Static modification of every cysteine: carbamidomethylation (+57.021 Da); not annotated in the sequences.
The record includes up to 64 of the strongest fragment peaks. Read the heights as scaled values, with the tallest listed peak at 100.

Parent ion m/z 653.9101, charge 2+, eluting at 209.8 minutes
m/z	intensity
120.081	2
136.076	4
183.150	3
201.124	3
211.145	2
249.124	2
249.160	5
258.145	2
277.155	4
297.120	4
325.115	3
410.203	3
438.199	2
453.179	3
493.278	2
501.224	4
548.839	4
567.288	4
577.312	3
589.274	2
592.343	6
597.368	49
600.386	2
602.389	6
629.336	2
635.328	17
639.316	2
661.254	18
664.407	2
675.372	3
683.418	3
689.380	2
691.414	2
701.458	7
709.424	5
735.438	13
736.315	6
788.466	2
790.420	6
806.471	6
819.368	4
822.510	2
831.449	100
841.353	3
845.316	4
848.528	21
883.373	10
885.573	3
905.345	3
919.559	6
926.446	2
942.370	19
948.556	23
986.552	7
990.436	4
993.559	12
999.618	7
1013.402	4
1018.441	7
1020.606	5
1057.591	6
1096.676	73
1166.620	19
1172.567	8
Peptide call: LPPNALVTLLQK - confident
PTMs: none; Calculated mass: 1305.8020 Da; Precursor error: +2.8 ppm; Backbone bonds with an ion: 9 of 11; Protein match: Transducin beta-like protein 1 (TgTBL1) (BN1205_093270, B6KA05); Species: Toxoplasma gondii; Neutral mass: 1305.806 Da
Peak identities: 183.150: a2, 211.145: b2, 258.145: y2-17, 493.278: b5, 548.839: y10^2, 592.343: int(PPNALV), 597.368: y11^2, 602.389: y5, 701.458: y6, 788.466: b8-18, 806.471: b8, 885.573: y8, 919.559: b9, 999.618: y9, 1096.676: y10

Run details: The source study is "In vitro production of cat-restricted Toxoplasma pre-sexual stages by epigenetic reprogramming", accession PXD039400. The study's record names Homo sapiens and Toxoplasma gondii RH. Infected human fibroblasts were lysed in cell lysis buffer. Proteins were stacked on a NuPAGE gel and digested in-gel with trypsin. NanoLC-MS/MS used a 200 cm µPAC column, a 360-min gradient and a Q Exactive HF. Experimental condition: strain: RH AP2XII-1 mAID / AP2XI-2 mAID; material: infected human foreskin fibroblast cells; genotype: AP2XII-1 and AP2XI-2 conditional double knockdown (auxin-inducible degron); treatment: indole-3-acetic acid (AP2 depletion); time: 48 h; medium: DMEM with 10% fetal bovine serum. Digestion: trypsin. The data come from Q Exactive HF.